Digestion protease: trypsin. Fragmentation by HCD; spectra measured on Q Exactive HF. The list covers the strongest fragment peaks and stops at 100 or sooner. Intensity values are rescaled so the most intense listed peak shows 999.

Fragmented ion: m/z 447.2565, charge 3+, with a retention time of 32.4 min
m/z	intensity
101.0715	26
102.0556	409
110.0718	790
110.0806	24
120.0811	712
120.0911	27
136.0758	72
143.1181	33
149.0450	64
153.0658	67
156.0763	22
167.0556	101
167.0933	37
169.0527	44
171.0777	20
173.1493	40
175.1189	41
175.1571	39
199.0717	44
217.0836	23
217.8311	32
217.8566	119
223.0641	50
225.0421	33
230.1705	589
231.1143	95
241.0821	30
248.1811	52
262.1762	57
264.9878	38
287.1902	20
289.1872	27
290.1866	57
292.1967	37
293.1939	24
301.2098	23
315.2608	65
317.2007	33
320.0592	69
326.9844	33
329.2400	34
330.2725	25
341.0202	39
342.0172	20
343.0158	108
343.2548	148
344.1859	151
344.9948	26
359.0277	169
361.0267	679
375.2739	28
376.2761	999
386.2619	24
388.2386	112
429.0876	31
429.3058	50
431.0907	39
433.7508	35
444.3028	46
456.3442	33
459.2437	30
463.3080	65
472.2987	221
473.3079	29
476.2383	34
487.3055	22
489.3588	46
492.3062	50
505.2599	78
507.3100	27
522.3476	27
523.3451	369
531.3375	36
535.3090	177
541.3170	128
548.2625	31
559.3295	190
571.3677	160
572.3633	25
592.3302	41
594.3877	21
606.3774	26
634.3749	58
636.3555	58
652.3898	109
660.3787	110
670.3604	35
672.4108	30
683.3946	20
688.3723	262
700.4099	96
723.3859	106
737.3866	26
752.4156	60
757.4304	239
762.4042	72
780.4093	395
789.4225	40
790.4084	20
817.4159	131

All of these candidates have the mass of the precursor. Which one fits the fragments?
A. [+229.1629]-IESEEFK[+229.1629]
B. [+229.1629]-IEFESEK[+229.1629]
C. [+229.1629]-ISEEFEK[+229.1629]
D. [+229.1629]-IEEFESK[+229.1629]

Candidate A. The counts of b and y ions that match are 9 for A, 3 for B, 5 for C and 4 for D.

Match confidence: fairly confident
Fragment assignments: imm E 102.0556, imm F 120.0811, cleaved tag 230.1705, y2++ 262.1762, a1+ 315.2608, b1+ 343.2548, y1+ 376.2761, a2+ 444.3028, b2+ 472.2987, y2+ 523.3451, a3+ 531.3375, b3-H2O+ 541.3170, b3+ 559.3295, y3-H2O+ 634.3749, y3+ 652.3898, a4+ 660.3787, b4-H2O+ 670.3604, b4+ 688.3723, a5+ 789.4225, b5+ 817.4159